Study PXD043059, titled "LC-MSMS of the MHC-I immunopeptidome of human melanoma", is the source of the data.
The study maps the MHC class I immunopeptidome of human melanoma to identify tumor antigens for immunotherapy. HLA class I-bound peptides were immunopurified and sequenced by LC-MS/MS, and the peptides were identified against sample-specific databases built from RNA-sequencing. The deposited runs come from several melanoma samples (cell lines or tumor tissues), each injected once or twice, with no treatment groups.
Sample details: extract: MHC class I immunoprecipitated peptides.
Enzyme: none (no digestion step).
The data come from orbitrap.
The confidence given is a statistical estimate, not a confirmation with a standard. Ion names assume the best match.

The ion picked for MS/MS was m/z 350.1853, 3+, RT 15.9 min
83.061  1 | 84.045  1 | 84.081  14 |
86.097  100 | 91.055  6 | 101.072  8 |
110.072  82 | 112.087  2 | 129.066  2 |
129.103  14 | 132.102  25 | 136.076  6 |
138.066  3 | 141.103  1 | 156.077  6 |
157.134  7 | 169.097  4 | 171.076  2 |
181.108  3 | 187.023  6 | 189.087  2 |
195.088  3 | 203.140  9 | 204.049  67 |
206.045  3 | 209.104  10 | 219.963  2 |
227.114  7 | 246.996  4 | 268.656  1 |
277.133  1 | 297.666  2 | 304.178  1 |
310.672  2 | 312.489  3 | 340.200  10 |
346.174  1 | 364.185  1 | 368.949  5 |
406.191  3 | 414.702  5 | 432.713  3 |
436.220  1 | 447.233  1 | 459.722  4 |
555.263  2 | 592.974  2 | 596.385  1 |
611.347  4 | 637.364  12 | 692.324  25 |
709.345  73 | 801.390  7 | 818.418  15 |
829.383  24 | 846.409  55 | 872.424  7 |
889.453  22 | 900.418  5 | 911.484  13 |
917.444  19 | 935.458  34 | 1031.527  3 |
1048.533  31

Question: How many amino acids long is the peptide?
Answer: 9 residues long.

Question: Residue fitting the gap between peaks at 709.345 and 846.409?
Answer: The difference is 137.064, which corresponds to histidine (H), residue mass 137.059.

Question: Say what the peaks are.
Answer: 132.102 (y1) | 203.140 (y2) | 340.200 (y3) | 911.484 (y8) | 195.088 (b2) | 297.666 (b5^2) | 709.345 (b6) | 846.409 (b7) | 917.444 (b8) | 692.324 (b6-NH3) | 346.174 (b6-H2O^2) | 829.383 (b7-NH3) | 414.702 (b7-H2O^2) | 900.418 (b8-NH3) | 818.418 (a7) | 889.453 (a8) | 181.108 (internal HA-CO) | 209.104 (internal HA) | 86.097 (L/I immonium) | 110.072 (H immonium) | 112.087 (R-NH3 immonium)

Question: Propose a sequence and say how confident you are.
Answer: HGRSRDHAI
Confidence: 99%
Competing matches: -

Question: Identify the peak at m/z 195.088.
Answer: Ion: b2. m/z: 195.088. Corresponds to the first 2 residues (HG), charge 1+.

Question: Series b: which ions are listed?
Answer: b2, b5, b6, b7 and b8.